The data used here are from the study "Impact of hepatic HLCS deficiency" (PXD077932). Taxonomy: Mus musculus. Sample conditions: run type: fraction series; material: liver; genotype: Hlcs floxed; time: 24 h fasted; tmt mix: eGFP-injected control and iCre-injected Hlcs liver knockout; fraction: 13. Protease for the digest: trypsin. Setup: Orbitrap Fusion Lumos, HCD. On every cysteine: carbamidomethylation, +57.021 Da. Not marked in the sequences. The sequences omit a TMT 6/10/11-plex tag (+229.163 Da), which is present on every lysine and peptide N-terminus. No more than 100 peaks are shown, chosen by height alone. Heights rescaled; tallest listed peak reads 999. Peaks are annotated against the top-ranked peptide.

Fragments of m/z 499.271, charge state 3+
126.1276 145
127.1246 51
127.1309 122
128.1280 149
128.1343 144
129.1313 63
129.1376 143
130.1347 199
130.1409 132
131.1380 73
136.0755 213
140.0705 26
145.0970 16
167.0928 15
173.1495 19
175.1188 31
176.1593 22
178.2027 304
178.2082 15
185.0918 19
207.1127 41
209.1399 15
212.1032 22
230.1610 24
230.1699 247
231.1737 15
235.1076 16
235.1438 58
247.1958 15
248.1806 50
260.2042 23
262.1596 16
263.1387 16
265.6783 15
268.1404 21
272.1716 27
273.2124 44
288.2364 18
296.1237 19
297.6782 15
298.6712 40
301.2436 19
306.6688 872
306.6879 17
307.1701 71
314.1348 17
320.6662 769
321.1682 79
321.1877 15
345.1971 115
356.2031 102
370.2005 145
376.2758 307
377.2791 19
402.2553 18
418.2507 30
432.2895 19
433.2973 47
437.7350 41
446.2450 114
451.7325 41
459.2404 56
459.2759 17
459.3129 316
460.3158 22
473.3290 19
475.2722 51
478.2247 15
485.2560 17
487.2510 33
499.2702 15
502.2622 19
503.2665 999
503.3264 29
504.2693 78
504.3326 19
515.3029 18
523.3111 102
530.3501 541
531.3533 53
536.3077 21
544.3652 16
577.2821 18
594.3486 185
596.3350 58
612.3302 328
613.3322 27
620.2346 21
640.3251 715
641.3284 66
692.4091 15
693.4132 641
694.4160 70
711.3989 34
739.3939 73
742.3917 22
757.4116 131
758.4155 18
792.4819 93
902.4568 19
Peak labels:
  126.1276 reporter ion
  127.1246 reporter ion
  127.1309 reporter ion
  128.1280 reporter ion
  128.1343 reporter ion
  129.1313 reporter ion
  129.1376 reporter ion
  130.1347 reporter ion
  130.1409 reporter ion
  131.1380 reporter ion
  136.0755 Y immonium
  207.1127 int. YA-CO
  230.1610 y2-CH4SO(2+)
  230.1699 tag ion
  231.1737 tag ion isotope
  235.1076 int. YA
  235.1438 int. VY-CO
  262.1596 y2(2+)
  263.1387 int. VY
  265.6783 y3-CH4SO(2+)
  297.6782 y3(2+)
  320.6662 b4(2+)
  321.1682 b4(2+) isotope
  345.1971 b1
  370.2005 b5(2+)
  376.2758 y1
  377.2791 y1 isotope
  418.2507 a2
  446.2450 b2
  451.7325 b6(2+)
  459.3129 y2-CH4SO
  460.3158 y2-CH4SO isotope
  475.2722 a3
  485.2560 b3-H2O
  487.2510 b7(2+)
  499.2702 precursor(3+)
  503.2665 b3
  504.2693 b3 isotope
  523.3111 y2
  530.3501 y3-CH4SO
  531.3533 y3-CH4SO isotope
  594.3486 y3
  612.3302 a4
  613.3322 a4 isotope
  640.3251 b4
  641.3284 b4 isotope
  693.4132 y4-CH4SO
  694.4160 y4-CH4SO isotope
  711.3989 a5
  739.3939 b5
  757.4116 y4
  758.4155 y4 isotope
  792.4819 y5-CH4SO
  902.4568 b6
Sequence: DTGHVYAM(ox)K
Confidence: 99%
Other candidates: n/a
Mods: oxidation on M8 | Molecular formula: C60[13C]8H108N14[15N]2O19S | Theoretical neutral mass: 1494.7906 Da | Share of listed intensity explained: 78% | Bond coverage: 8 of 8 | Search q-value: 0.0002 | Protein match: Serine/threonine-protein kinase 38 (Stk38, Q91VJ4) | Organism: Mus musculus | Stretches of unproven order: none